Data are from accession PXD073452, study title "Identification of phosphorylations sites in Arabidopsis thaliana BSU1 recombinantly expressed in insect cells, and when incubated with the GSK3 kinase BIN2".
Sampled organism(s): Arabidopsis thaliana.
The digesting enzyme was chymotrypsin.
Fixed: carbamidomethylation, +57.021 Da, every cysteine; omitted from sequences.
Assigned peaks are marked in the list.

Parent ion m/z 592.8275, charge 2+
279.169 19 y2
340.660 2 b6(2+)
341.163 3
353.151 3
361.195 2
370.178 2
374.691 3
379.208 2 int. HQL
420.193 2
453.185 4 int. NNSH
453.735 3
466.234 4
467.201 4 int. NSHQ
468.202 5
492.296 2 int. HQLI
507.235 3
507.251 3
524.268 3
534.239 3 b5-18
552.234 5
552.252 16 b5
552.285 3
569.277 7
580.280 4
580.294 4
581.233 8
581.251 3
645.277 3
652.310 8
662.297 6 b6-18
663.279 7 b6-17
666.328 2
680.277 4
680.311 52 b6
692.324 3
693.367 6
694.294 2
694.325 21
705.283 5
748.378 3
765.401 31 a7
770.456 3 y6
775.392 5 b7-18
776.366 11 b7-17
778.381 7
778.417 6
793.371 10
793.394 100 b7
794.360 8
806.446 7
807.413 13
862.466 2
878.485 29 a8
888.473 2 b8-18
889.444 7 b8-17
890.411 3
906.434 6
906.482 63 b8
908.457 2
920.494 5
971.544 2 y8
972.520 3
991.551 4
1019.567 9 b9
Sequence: VNNSHQLILF (confidence 0.99)
PTMs: none
Molecular formula: C54H85N15O15
Theoretical neutral mass: 1183.6350 Da
Precursor error: +4.6 ppm
Bond coverage: 7 of 9
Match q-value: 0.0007